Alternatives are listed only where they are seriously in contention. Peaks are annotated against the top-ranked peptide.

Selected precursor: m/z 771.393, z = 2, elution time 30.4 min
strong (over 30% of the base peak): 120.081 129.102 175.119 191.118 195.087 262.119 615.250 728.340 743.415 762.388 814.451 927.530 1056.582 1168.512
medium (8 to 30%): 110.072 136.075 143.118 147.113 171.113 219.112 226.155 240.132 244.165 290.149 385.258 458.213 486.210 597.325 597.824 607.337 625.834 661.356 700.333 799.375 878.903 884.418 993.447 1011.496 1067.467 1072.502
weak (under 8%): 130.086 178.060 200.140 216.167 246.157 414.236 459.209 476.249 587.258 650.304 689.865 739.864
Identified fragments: y8 at 814.451, y7 at 743.415, y10 at 1056.582, y9 at 927.530, b6 at 615.250, internal GH at 195.087, prec-H2O++ at 762.388, y1 at 175.119, b7 at 728.340, internal VA-CO at 143.118, Imm-H at 110.072, a5 at 458.213, b5 at 486.210, Imm-Y at 136.075, b8 at 799.375, y13++ at 661.356, y11++ isotope at 597.824, y12++ at 625.834, y11++ at 597.325, internal VA at 171.113, y14++ at 689.865, y2 at 246.157, a6 at 587.258
Matches:
1. YGAGHEIAGQVNVAR (confidence 0.99)
Modifications: none; Elemental formula: C66H104N22O21; Theoretical neutral mass: 1540.7746 Da; Matched intensity: 54%; Bonds covered: 10 of 14; Source protein: phenylalanine--tRNA ligase (100124102, A0A7M7G8T4); Position in protein: 613-627; Species: Nasonia vitripennis

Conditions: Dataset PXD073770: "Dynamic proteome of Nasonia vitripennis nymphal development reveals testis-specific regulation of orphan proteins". The origin of the sample is Nasonia vitripennis. Enzymatic digestion was performed using trypsin. Data acquired on Q Exactive HF.